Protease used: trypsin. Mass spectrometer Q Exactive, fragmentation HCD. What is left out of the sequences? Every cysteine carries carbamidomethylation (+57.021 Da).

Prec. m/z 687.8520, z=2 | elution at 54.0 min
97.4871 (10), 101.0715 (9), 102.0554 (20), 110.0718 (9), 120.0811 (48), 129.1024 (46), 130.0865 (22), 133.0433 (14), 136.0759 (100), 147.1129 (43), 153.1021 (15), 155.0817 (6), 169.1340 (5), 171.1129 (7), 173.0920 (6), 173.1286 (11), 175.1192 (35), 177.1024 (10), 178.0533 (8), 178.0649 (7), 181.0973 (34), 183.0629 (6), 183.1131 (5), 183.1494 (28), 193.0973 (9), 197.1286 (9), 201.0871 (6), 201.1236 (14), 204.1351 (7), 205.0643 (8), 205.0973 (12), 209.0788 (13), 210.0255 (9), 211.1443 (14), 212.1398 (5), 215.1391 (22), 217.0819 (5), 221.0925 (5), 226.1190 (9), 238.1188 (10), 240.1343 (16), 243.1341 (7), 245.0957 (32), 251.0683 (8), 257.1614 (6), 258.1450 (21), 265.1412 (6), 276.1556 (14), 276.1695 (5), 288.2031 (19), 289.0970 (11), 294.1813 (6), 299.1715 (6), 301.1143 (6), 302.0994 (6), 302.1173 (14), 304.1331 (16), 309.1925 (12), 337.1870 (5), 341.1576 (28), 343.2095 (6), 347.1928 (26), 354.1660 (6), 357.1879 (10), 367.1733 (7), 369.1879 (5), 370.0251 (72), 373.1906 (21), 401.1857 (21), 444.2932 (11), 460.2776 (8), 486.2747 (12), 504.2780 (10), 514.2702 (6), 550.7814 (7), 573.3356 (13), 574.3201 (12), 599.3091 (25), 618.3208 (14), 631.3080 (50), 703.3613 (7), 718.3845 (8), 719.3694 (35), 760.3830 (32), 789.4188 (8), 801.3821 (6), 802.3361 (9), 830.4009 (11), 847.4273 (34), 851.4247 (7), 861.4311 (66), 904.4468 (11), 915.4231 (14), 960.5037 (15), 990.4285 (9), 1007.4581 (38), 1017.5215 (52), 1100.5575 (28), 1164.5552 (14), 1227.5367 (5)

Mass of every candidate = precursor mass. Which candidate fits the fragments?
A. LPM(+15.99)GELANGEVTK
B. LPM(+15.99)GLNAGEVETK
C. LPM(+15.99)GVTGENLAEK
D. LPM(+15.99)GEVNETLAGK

Answer C: LPM(+15.99)GVTGENLAEK. Matched b and y ions per candidate: 7 for A, 7 for B, 16 for C and 7 for D.

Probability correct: 0.99
Labelled peaks: 861.4311 [y8], 1017.5215 [y10], 631.3080 [y12^2+], 129.1024 [y1-18], 147.1129 [y1], 760.3830 [y7], 1100.5575 [y11-64], 183.1494 [a2], 347.1928 [y3], 599.3091 [y12-64^2+], 130.0865 [y1-17], 401.1857 [int(PM(+15.99)GV)], 258.1450 [y2-18], 102.0554 [immonium E], 304.1331 [int(M(+15.99)GV)], 960.5037 [y9], 211.1443 [b2], 276.1556 [y2], 1164.5552 [y11], 915.4231 [b9], 302.1173 [int(PM(+15.99)G)], 486.2747 [a5], 574.3201 [y5], 460.2776 [y4], 851.4247 [b9-64], 703.3613 [y6], 294.1813 [b3-64], 514.2702 [b5], 801.3821 [b8], 301.1143 [int(GEN)], 299.1715 [int(NLA)]